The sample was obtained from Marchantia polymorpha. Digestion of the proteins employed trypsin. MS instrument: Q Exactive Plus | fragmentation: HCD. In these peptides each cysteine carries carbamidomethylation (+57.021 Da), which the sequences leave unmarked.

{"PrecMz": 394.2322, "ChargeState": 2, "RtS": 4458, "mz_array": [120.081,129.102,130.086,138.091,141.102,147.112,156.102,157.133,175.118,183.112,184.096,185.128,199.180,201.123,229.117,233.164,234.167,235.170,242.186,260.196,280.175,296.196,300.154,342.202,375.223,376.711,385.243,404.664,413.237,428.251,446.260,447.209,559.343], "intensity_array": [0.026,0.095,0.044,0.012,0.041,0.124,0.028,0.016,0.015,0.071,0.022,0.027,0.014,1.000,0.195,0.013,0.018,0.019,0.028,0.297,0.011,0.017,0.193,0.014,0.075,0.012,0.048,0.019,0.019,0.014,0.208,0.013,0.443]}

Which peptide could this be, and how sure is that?
DLLADLK
ID confidence: 0.99
Also possible: none found

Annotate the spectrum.
* 201.123 = a2+
* 559.343 = y5+
* 260.196 = y2+
* 446.260 = y4+
* 229.117 = b2+
* 300.154 = LAD internal
* 147.112 = y1+
* 129.102 = y1-H2O+
* 375.223 = y3+
* 385.243 = a4+
* 130.086 = y1-NH3+
* 242.186 = y2-H2O+
* 185.128 = LA internal
* 413.237 = b4+
* 157.133 = LA-CO internal
* 342.202 = b3+
* 428.251 = y4-H2O+
* 280.175 = y5++

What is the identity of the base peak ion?
Ion a2+ is the peak at m/z 201.123: the first 2 residues (DL), charge 1+, minus CO.

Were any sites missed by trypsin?
It has none.

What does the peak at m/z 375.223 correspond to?
mz=375.223; ion=y3+; description=the last 3 residues (DLK), charge 1+